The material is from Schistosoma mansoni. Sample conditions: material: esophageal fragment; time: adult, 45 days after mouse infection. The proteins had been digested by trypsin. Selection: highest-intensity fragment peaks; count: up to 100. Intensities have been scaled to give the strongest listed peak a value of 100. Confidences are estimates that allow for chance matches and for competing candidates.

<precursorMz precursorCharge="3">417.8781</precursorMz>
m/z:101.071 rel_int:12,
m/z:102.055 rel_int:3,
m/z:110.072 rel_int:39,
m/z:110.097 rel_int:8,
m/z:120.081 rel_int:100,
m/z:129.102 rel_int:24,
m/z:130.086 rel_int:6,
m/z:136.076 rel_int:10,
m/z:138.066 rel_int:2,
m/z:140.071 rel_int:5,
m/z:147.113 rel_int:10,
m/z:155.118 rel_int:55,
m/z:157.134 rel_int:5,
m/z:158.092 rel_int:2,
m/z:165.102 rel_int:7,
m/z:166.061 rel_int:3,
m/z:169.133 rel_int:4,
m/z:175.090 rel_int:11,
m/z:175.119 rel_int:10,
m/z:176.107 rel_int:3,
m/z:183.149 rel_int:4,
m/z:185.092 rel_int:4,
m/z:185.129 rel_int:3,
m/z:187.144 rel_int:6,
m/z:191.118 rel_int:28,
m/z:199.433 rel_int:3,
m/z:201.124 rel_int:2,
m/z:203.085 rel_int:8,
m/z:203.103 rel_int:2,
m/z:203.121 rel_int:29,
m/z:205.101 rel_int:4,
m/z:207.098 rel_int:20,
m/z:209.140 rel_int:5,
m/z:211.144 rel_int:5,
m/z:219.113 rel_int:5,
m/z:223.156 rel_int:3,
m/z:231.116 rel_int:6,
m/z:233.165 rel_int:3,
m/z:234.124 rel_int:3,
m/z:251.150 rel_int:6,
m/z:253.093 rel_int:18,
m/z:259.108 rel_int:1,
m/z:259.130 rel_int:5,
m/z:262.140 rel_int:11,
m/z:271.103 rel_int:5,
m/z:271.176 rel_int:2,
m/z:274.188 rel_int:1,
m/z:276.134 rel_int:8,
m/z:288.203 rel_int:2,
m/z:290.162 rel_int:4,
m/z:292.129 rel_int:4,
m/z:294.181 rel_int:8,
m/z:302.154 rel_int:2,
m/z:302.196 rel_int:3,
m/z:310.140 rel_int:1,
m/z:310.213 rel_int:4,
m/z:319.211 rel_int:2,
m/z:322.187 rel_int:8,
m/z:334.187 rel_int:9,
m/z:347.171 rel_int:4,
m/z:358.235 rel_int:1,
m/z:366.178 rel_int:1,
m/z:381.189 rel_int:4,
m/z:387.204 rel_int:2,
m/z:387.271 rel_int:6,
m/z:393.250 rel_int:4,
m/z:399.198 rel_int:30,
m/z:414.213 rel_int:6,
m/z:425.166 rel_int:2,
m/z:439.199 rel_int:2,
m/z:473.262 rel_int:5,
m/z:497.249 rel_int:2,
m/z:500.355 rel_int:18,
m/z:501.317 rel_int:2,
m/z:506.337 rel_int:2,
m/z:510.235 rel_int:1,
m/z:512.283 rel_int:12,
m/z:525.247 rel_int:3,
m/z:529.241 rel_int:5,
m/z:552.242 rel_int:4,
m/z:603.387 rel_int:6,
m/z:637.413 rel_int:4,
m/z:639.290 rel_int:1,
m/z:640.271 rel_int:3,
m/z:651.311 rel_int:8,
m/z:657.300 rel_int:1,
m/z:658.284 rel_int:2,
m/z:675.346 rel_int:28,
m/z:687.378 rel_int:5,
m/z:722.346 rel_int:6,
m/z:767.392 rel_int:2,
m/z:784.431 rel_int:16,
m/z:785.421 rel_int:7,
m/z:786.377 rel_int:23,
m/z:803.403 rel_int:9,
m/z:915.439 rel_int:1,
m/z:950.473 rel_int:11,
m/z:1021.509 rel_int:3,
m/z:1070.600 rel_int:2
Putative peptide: VMAFQYIHDK
Estimated confidence: confident
Mods: none; Molecular formula: C58H86N14O15S; Share of listed intensity explained: 59%; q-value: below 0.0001; Observed mass: 1250.612 Da; Order not shown by the fragments: V1-M2
Marked peaks: 101.07 -> imm Q, 110.07 -> imm H, 120.08 -> imm F, 129.10 -> y_1-18, 130.09 -> y_1-17, 136.08 -> imm Y, 147.11 -> y_1, 175.09 -> int MA-28, 191.12 -> int AF-28, 203.09 -> int MA, 203.12 -> a_2, 219.11 -> int AF, 223.16 -> int IH-28, 231.12 -> b_2, 251.15 -> int IH, 253.09 -> int HD, 262.14 -> y_2, 276.13 -> int FQ, 292.13 -> int QY, 302.15 -> b_3, 347.17 -> int AFQ, 366.18 -> int IHD, 381.19 -> y_3-18, 399.20 -> y_3, 414.21 -> int YIH, 439.20 -> int FQY, 510.24 -> int AFQY, 512.28 -> y_4, 529.24 -> int YIHD, 675.35 -> y_5, 786.38 -> y_6-17, 803.40 -> y_6, 950.47 -> y_7, 1021.51 -> y_8
Probably co-isolated: FTIHVGTKPGENIVR (4+), giving 175.12 -> y_1, 274.19 -> y_2, 387.27 -> y_3, 501.32 -> y_4, 687.38 -> y_6, 784.43 -> y_7, 1070.60 -> y_10